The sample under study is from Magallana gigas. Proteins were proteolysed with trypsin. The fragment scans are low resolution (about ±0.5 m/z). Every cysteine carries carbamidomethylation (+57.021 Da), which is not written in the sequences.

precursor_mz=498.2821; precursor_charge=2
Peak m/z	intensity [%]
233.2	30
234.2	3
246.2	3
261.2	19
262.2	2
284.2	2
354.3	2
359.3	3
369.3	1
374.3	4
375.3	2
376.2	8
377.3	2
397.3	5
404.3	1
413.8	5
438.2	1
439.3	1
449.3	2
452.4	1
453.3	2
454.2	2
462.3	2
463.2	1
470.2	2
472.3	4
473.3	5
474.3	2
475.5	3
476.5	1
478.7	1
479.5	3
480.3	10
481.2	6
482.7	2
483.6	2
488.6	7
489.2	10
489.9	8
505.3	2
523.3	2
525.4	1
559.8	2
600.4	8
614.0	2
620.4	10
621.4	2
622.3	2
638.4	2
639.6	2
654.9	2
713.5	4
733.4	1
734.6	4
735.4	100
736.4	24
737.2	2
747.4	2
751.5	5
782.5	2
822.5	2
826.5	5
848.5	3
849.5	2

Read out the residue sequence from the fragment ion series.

The neutral mass calculated from the precursor m/z 498.2821 and charge 2+ is 994.550 Da.

y series, reading in from the C-terminus, initial value water plus a proton (19.018):
y 374.3: +355.3 = a gap that this step does not resolve
y 473.3: +99.0 = V
y 620.4: +147.1 = F
y 735.4: +115.0 = D
y 848.5: +113.1 = L/I
Interval from the last y ion to the full peptide (MH+): 147.1 = F

The b ions, taken from the N-terminus, build up from a proton (1.007):
b2 261.2: +260.2 = a mass that would fit E + M, or F + L/I, or L/I + M(+15.99), or P + Y
b3 376.2: +115.0 = D
b5 622.3: +246.1 = a mass that would fit D + M, or F + V, or M(+15.99) + V
b7 849.5: +227.2 = a mass that would fit A + R, or K/Q + V, or L/I + N
Difference between MH+ less water and the last b ion: 128.0 = K/Q

Partial sequence: FLDFV<227.2>(K/Q). L is written for L/I.

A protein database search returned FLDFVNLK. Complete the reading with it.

The gap of 227.2 is NL, calculated 227.127.
Total: 994.549 Da calculated, 994.550 Da from the precursor.

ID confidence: 99%
Peak annotations: y3 = 374.3; y4 = 473.3; y5 = 620.4; y6 = 735.4; y7 = 848.5; b2 = 261.2; b3 = 376.2; b5 = 622.3; b7 = 849.5; a2 = 233.2; p-18^2+ = 489.2; b3 isotope = 377.3; y4 isotope = 474.3; y5 isotope = 621.4